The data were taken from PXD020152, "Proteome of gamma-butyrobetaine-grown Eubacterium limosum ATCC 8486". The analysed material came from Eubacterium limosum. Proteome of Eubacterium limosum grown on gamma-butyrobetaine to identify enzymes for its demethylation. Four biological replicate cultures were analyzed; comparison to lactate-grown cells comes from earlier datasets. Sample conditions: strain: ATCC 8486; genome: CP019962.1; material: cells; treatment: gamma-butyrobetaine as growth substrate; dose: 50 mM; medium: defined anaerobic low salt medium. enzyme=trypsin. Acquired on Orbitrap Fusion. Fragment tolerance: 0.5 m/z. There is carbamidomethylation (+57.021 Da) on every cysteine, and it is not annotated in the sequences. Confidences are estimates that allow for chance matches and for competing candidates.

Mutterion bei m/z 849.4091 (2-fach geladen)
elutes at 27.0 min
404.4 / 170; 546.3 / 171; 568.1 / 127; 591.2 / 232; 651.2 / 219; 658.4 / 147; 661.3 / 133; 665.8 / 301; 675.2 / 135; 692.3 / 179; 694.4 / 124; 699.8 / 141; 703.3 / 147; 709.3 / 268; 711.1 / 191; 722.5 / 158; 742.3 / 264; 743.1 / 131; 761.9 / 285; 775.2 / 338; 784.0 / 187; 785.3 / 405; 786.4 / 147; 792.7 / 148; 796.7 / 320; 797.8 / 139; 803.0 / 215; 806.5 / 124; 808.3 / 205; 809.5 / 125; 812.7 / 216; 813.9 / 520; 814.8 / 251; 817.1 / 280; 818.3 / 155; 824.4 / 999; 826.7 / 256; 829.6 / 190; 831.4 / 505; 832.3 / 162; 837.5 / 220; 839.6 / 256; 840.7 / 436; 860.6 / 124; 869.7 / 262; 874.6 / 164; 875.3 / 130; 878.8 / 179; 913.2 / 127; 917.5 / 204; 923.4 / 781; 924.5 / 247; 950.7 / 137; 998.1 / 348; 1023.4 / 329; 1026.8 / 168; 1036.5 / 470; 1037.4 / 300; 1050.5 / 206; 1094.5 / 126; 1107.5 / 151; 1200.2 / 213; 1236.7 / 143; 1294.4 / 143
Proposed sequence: ITNM(ox)DAIVDYQEAAK, 99%
Modified residues: oxidation on M4 | Elemental formula: C72H116N18O27S | Monoisotopic mass: 1696.7978 Da | Precursor mass error: +3.4 ppm | Explained intensity: 32% | Bond coverage: 7 of 14 | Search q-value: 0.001 | Protein match: Leucine--tRNA ligase (leuS, A0ABT5UUW2) | Protein's organism: Eubacterium limosum | Residues whose order the peaks leave open: I1-T2, N3-D5, Q11-K15
Peaks accounted for: y(7) at 824.4, y(8) at 923.4, y(9) at 1036.5, precursor-H2O^2+ at 840.7, b(7) at 775.2, y(9) iso1 at 1037.4, y(6) at 709.3, y(13)^2+ at 742.3, y(8) iso1 at 924.5, b(5) at 591.2, y(6)-NH3 at 692.3, y(5) at 546.3, y(10) at 1107.5